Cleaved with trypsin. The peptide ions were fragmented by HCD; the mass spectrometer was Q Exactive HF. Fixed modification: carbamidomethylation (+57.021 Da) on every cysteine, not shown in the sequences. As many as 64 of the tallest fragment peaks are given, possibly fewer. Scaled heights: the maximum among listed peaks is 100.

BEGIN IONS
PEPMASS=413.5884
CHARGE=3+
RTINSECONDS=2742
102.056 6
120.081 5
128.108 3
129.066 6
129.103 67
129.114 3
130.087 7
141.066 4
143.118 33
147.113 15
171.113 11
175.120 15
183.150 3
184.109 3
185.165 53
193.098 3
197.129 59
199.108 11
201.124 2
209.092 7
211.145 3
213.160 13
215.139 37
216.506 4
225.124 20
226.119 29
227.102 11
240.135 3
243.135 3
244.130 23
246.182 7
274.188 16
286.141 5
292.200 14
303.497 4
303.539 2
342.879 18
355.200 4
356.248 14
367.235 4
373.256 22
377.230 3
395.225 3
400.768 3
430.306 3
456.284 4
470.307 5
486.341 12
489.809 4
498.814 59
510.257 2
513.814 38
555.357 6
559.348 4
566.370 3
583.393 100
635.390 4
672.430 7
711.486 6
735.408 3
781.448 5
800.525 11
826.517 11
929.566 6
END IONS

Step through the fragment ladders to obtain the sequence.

Precursor m/z 413.5884 at 3+ works out to 1237.743 Da neutral mass.

y series | from C-terminus | start H2O + H+ (19.018):
y1 175.120: +156.102 = R
y2 274.188: +99.068 = V
y3 373.256: +99.068 = V
y4 486.341: +113.085 = L/I
y5 583.393: +97.052 = P
y6 711.486: +128.093 = K
y7 826.517: +115.031 = D
Step from the last y ion to MH+: 412.23 = a gap of unknown composition

What the steps support is <gap 412.23>DKPLVVR; they leave the rest open. I and L are not distinguished.

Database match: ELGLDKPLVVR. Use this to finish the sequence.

412.23: ELGL, 412.232 by calculation
Whole peptide: calculated 1237.739 Da, measured 1237.743.

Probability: 99%
Peaks accounted for:
  175.120 y1
  274.188 y2
  373.256 y3
  486.341 y4
  583.393 y5
  292.200 y5^2
  711.486 y6
  356.248 y6^2
  826.517 y7
  470.307 y8^2
  498.814 y9^2
  555.357 y10^2
  243.135 b2
  566.370 y5-17
  489.809 y9-18^2
  225.124 b2-18
  395.225 b4-18
  510.257 b5-18
  735.408 b7-18
  102.056 a1
  215.139 a2
  143.118 int. LG-28
  171.113 int. LG
  183.150 int. PL-28
  211.145 int. PL
  244.130 int. DK
  286.141 int. GLD
  129.114 imm. R
Probably co-isolated: LVPEKIEAIVK (3+), giving y1 147.113, b2 213.160, y2 246.182, y4 430.306, y5 559.348, y6 672.430, y7 800.525, y8 929.566